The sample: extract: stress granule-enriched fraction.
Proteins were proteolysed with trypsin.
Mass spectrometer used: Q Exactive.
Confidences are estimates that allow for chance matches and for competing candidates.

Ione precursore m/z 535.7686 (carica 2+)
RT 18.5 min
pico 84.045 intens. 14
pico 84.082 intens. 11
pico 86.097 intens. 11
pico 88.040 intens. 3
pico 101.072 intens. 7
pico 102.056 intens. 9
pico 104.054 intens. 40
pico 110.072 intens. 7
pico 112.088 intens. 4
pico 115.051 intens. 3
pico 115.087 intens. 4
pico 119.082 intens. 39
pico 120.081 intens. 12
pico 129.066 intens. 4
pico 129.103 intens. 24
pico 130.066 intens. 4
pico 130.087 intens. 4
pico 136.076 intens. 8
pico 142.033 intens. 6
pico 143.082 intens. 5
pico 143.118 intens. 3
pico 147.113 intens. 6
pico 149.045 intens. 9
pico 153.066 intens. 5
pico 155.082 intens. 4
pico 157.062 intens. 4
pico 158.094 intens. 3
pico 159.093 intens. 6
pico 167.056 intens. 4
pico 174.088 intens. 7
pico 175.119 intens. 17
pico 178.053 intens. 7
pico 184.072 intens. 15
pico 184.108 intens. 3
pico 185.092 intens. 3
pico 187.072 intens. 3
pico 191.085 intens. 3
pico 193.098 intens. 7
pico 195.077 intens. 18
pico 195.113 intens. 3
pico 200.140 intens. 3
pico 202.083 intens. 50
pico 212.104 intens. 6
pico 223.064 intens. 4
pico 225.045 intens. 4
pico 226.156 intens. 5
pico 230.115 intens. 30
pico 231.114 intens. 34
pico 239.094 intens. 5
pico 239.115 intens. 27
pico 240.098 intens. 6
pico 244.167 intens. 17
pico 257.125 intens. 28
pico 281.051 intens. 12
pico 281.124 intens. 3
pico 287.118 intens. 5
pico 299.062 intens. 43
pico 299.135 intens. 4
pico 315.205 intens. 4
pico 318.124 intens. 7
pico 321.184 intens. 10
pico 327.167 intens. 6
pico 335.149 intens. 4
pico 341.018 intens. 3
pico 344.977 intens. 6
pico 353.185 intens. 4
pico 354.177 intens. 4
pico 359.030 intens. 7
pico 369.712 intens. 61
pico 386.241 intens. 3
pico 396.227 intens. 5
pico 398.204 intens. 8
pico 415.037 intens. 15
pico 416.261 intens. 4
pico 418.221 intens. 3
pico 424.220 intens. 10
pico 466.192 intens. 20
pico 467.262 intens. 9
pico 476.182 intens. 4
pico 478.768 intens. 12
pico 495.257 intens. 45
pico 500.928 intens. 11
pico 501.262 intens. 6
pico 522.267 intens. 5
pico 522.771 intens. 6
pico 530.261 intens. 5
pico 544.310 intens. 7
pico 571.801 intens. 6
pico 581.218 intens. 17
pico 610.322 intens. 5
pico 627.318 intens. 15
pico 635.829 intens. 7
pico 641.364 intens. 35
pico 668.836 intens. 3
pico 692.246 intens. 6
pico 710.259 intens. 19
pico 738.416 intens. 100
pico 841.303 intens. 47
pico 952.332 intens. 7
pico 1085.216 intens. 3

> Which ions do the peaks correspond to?
147.113 (y1+ +K), 244.167 (y2+ +P), 315.205 (y3+ +A), 386.241 (y4+ +A), 544.310 (y6+ +SA), 641.364 (y7+ +P), 321.184 (y7++), 738.416 (y8+ +P), 369.712 (y8++), 115.051 (b2+ +GG), 202.083 (b3+ +S), 129.103 (y1-H2O+), 130.087 (y1-NH3+), 226.156 (y2-H2O+), 184.072 (b3-H2O+), 174.088 (a3+), 212.104 (int. SAA-H2O), 230.115 (int. SAA), 327.167 (int. PSAA), 353.185 (int. PPSA), 398.204 (int. PSAAA), 424.220 (int. PPSAA), 495.257 (int. PPSAAA), 84.082 (immonium K-NH3), 104.054 (immonium M)

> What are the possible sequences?
GGSMPPSAAAPK (prob. 0.99)

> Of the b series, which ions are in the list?
b2 and b3.

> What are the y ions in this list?
y1, y2, y3, y4, y6, y7 and y8.

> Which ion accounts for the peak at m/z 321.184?
m/z 321.184 is identified as y7++, representing the last 7 residues (PSAAAPK), charge 2+.

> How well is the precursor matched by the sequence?
The theoretical m/z is 535.7686, which gives an error of 0.0 ppm.